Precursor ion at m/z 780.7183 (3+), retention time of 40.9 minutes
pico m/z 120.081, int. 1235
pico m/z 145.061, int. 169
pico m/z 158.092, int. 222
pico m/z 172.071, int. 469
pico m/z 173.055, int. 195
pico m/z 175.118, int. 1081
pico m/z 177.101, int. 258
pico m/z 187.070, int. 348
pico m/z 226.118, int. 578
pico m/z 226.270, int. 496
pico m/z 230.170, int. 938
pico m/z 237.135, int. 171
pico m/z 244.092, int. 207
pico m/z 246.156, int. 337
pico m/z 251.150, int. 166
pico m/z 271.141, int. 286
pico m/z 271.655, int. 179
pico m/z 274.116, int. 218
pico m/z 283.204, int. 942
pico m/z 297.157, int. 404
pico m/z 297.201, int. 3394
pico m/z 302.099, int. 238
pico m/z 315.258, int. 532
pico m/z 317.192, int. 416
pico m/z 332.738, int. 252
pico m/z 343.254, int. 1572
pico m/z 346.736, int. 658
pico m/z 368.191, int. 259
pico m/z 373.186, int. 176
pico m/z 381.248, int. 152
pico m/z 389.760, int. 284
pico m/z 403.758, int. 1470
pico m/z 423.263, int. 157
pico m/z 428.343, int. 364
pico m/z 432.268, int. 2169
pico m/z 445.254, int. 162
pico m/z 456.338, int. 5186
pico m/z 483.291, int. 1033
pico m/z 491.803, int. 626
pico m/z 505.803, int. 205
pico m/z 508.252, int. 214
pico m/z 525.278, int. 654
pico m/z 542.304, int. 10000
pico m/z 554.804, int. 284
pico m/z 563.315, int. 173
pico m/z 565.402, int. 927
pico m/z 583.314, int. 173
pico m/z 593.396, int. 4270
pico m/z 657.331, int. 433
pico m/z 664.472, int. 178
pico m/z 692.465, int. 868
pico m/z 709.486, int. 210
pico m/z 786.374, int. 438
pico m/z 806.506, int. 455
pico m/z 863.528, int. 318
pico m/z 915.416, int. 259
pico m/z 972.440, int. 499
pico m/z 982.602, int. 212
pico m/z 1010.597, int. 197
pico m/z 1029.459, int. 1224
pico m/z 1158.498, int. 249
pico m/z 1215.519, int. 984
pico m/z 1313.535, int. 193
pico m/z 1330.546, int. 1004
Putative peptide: [+229.1629]-ILHVNGFN[+0.9840]GEGGEEDPQAAR, 99%
Modifications: a TMT 6/10/11-plex tag on the N-terminus and deamidation on N8; Elemental formula: C97[13C]4H155N28[15N]O35; Calculated mass: 2339.1345 Da; Backbone bonds with an ion: 19 of 19; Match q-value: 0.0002; From protein: Guanine nucleotide-binding protein G(s) subunit alpha isoforms short (GNAS, P63092); Protein's organism: Homo sapiens; Neutral mass: 2339.133 Da
What each peak is: 120.081 (immonium F); 145.061 (internal N[+0.9840]G-CO); 158.092 (y1-NH3); 172.071 (internal NG); 173.055 (internal N[+0.9840]G); 175.118 (y1); 187.070 (internal GE); 226.118 (internal PQ); 230.170 (whole tag); 237.135 (internal HV); 244.092 (internal GEG); 246.156 (y2); 251.150 (internal LH); 271.141 (internal VNG); 271.655 (y5^2); 297.157 (internal PQA); 297.201 (b3^2); 302.099 (internal N[+0.9840]GE); 315.258 (a1); 317.192 (y3); 343.254 (b1); 346.736 (b4^2); 368.191 (internal PQAA); 403.758 (b5^2); 423.263 (b6-H2O^2); 428.343 (a2); 432.268 (b6^2); 445.254 (y4); 456.338 (b2); 505.803 (b7^2); 525.278 (y5-NH3); 542.304 (y5); 554.804 (b8-NH3^2); 563.315 (b8^2); 565.402 (a3); 583.314 (b9-NH3^2); 593.396 (b3); 657.331 (y6); 664.472 (a4); 692.465 (b4); 786.374 (y7); 806.506 (b5); 863.528 (b6); 915.416 (y8); 972.440 (y9); 982.602 (a7); 1010.597 (b7); 1029.459 (y10); 1158.498 (y11); 1215.519 (y12); 1330.546 (y13)

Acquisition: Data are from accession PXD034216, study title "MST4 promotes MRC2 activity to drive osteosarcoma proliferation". The material is from Homo sapiens. Recorded for this sample: strain: SaOS-2; material: osteosarcoma cells; tmt mix: MST4 overexpression and empty vector control, three replicates each. The proteins underwent trypsin digestion. The measurements used Orbitrap Fusion as the mass spectrometer and HCD for fragmentation.